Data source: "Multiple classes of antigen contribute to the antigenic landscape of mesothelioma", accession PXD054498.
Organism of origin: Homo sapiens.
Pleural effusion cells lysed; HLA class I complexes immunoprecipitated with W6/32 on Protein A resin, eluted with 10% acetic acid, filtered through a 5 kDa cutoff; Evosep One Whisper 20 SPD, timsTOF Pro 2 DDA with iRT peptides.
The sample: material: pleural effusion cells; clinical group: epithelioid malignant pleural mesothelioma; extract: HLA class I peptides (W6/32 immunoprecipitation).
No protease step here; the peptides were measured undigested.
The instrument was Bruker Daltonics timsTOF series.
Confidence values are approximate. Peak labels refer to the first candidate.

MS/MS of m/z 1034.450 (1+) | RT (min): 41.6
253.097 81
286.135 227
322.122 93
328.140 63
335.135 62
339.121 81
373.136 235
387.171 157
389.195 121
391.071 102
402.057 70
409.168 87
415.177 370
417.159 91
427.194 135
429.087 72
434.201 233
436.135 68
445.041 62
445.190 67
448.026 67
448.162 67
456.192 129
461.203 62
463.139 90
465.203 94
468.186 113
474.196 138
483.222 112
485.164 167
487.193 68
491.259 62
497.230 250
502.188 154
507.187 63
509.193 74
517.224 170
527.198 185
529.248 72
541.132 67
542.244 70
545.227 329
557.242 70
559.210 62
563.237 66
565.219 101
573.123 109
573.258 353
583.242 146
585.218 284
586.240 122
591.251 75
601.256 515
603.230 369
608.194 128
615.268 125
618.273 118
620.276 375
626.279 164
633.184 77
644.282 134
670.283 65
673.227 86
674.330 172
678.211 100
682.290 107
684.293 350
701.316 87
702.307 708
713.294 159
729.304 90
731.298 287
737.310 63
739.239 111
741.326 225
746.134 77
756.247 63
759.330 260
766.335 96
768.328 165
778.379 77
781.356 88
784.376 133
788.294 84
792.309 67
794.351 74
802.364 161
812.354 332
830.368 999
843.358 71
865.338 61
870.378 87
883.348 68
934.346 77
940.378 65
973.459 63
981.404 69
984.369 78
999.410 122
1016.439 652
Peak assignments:
286.14  b3
415.18  b4
434.20  y4
474.20  int. EWTG
573.26  a5
583.24  b5-H2O
601.26  b5
620.28  y5
684.29  b6-H2O
702.31  b6
731.30  y6-H2O
741.33  b7-H2O
759.33  b7
802.36  a8
812.35  b8-H2O
830.37  b8
1016.44  prec-H2O
Candidate peptides:
1) GEVEWTGAW, 99%
PTMs: none; Formula: C48H63N11O15; Matched intensity: 42%; Cleavages seen: 6 of 8; Observed mass: 1033.443 Da